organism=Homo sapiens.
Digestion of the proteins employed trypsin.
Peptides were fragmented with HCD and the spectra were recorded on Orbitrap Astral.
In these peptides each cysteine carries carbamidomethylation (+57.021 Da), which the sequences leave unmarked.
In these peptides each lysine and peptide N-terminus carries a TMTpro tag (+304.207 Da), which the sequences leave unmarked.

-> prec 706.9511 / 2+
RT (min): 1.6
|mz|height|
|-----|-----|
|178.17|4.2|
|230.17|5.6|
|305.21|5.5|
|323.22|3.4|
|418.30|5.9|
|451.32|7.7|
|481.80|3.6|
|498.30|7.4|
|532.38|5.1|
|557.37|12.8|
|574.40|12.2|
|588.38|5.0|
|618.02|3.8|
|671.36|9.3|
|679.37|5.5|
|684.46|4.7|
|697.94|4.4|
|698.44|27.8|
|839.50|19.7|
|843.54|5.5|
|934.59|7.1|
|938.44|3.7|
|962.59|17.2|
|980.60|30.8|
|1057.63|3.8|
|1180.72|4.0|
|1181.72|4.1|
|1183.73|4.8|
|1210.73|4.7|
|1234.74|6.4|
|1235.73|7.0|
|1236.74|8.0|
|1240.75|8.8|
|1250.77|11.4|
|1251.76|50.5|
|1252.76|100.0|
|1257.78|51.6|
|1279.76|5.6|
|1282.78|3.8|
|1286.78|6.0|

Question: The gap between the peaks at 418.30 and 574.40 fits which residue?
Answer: Taking the difference yields 156.10, in agreement with arginine (R), residue mass 156.10.

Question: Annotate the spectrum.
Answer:
cleaved tag	305.21
b1	418.30
y1	451.32
b6^2+	481.80
y6^2+	498.30
b2-NH3	557.37
b2	574.40
y2	588.38
precursor-H2O^2+	697.94
precursor-NH3^2+	698.44
y5	839.50
a6	934.59
b6	962.59

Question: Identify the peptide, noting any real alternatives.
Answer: LRPGPHK
Confidence in the match: 0.90

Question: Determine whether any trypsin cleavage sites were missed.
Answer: It has none.

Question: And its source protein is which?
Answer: EMILIN-3 (EMILIN3, Q9NT22), residues 50 to 56.